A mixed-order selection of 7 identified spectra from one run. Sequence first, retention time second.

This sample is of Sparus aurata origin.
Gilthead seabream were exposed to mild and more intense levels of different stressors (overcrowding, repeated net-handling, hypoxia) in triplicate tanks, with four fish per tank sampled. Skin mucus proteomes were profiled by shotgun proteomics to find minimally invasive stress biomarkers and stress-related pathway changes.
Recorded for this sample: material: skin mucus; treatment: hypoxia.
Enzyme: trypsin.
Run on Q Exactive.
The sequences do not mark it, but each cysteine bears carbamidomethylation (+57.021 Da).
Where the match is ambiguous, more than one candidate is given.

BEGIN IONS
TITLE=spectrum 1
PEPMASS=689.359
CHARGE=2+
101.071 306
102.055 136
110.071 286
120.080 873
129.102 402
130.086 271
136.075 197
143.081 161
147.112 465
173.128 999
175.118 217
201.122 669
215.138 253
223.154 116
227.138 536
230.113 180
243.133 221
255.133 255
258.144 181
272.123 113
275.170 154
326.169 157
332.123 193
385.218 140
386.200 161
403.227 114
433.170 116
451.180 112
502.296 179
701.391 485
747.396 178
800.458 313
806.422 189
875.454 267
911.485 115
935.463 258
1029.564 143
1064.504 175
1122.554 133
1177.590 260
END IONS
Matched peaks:
147.112 → y1
275.170 → y2
806.422 → y7
935.463 → y8
1064.504 → y9
1177.590 → y10
201.122 → b2
129.102 → y1-H2O
130.086 → y1-NH3
258.144 → y2-NH3
173.128 → a2
101.071 → Q immonium
102.055 → E immonium
Sequence: TVLEESTETLQK
How sure: 99%
Alternative assignments: -
tR = 51.5 min

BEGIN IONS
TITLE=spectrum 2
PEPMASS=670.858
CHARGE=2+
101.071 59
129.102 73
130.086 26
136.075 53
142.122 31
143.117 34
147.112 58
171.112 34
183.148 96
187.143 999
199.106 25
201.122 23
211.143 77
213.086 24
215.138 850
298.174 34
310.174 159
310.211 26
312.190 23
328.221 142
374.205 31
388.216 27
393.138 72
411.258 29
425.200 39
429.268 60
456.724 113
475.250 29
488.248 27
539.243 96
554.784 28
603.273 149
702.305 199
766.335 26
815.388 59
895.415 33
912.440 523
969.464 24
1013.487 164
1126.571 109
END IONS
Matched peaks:
147.112 → y1
310.174 → y2
425.200 → y3
539.243 → y4
702.305 → y5
815.388 → y6
912.440 → y7
456.724 → y7^2
1013.487 → y8
1126.571 → y9
215.138 → b2
328.221 → b3
429.268 → b4
129.102 → y1-H2O
130.086 → y1-NH3
895.415 → y7-NH3
554.784 → y9-H2O^2
310.211 → b3-H2O
411.258 → b4-H2O
187.143 → a2
171.112 → int(TP-CO)
183.148 → int(PI-CO)
199.106 → int(TP)
211.143 → int(PI)
312.190 → int(LTP)
374.205 → int(PIY)
393.138 → int(YND)
475.250 → int(TPIY)
488.248 → int(PIYN)
603.273 → int(PIYND)
766.335 → int(PIYNDY)
136.075 → Y immonium
Sequence: TLLTPIYNDYK
How sure: 99%
Alternative assignments: -
tR = 93.2 min

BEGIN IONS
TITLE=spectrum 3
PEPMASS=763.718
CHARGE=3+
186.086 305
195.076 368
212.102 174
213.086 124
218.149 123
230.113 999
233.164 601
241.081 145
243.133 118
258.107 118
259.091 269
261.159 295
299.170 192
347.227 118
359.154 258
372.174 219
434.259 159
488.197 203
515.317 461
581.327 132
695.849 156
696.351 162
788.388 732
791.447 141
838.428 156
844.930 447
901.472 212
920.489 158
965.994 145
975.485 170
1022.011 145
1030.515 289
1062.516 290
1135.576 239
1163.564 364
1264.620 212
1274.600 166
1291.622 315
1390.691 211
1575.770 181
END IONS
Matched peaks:
347.227 → y3
434.259 → y4
581.327 → y5
838.428 → y7
975.485 → y8
1062.516 → y9
1163.564 → y10
1291.622 → y11
1390.691 → y12
695.849 → y12^2
1575.770 → y14
788.388 → y14^2
844.930 → y15^2
901.472 → y16^2
965.994 → y17^2
1030.515 → y18^2
230.113 → b2
359.154 → b3
488.197 → b4
1274.600 → y11-NH3
212.102 → b2-H2O
213.086 → b2-NH3
696.351 → b6-H2O
186.086 → int(GQ)
241.081 → int(EE-H2O)
243.133 → int(EL)
258.107 → int(QE)
259.091 → int(EE)
299.170 → int(LGQ)
372.174 → int(EEL)
Sequence: TQEELLGQVQTSHQEFSSLK
How sure: 99%
Alternative assignments: -
tR = 85.6 min

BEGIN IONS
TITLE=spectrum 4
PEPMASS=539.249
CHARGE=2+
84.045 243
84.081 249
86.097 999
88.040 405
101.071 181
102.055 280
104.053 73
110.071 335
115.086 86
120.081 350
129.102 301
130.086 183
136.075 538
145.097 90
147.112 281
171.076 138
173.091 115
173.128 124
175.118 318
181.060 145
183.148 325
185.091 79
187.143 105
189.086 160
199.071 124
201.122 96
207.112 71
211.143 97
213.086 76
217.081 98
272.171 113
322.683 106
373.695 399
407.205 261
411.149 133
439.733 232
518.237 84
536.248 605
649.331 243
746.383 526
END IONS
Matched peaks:
175.118 → y1
407.205 → y3
536.248 → y4
649.331 → y5
746.383 → y6
373.695 → y6^2
217.081 → b2
518.237 → y4-H2O
199.071 → b2-H2O
411.149 → b4-H2O
102.055 → a1
189.086 → a2
183.148 → int(PI-CO)
185.091 → int(DP-CO)
211.143 → int(PI)
213.086 → int(DP)
84.045 → E-H2O immonium
86.097 → L/I immonium
88.040 → D immonium
104.053 → M immonium
Sequence: ESDPIETMR
How sure: 99%
Alternative assignments: -
tR = 41.5 min

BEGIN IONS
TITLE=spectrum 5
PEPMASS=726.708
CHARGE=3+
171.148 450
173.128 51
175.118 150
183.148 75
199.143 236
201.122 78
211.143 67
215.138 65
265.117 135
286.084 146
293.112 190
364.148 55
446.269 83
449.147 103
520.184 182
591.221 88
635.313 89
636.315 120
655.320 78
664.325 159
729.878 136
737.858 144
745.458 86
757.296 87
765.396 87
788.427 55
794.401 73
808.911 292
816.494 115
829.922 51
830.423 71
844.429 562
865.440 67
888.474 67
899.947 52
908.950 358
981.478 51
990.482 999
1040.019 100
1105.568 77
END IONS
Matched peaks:
175.118 → y1
446.269 → y4
888.474 → y8
729.878 → y13^2
765.396 → y14^2
808.911 → y15^2
844.429 → y16^2
908.950 → y17^2
990.482 → y18^2
1040.019 → y19^2
199.143 → b2
899.947 → y17-H2O^2
981.478 → y18-H2O^2
171.148 → a2
265.117 → int(YE-CO)
293.112 → int(YE)
364.148 → int(YEA)
Sequence: VVYEASAGERLDEALESALR
How sure: 99%
Alternative assignments: -
tR = 134.3 min

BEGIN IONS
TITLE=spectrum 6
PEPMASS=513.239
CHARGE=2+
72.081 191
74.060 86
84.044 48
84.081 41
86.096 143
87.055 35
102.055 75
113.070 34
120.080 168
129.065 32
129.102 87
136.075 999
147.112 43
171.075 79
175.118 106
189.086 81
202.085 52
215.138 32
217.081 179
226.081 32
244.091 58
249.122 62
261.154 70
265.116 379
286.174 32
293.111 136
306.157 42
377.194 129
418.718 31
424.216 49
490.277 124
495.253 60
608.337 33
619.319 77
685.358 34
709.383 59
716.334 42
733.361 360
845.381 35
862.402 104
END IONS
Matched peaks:
175.118 → y1
306.157 → y2
377.194 → y3
490.277 → y4
619.319 → y5
733.361 → y6
862.402 → y7
293.111 → b2
716.334 → y6-NH3
845.381 → y7-NH3
265.116 → a2
226.081 → int(EN-H2O)
244.091 → int(EN)
84.044 → E-H2O immonium
86.096 → L/I immonium
87.055 → N immonium
102.055 → E immonium
136.075 → Y immonium
Sequence: YENELAMR
How sure: 99%
Alternative assignments: -
tR = 39.7 min

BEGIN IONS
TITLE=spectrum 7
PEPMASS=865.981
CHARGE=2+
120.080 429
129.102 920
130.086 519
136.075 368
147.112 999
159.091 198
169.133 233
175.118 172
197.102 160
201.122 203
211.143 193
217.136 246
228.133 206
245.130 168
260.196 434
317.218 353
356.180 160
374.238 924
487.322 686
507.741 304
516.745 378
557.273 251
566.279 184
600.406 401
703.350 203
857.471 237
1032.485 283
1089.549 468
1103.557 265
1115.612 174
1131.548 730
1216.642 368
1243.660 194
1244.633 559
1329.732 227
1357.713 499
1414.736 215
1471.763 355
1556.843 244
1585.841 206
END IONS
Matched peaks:
147.112 → y1
260.196 → y2
317.218 → y3
374.238 → y4
487.322 → y5
600.406 → y6
703.350 → b6
1032.485 → b9
516.745 → b9^2
1131.548 → b10
566.279 → b10^2
1244.633 → b11
1357.713 → b12
1414.736 → b13
1471.763 → b14
129.102 → y1-H2O
130.086 → y1-NH3
197.102 → b2-NH3
507.741 → b9-H2O^2
1103.557 → a10
1216.642 → a11
857.471 → prec-NH3^2
201.122 → int(TV)
228.133 → int(LGG)
120.080 → F immonium
Sequence: GRVNFENNTVILGGLK
How sure: 99%
Alternative assignments: -
tR = 91.2 min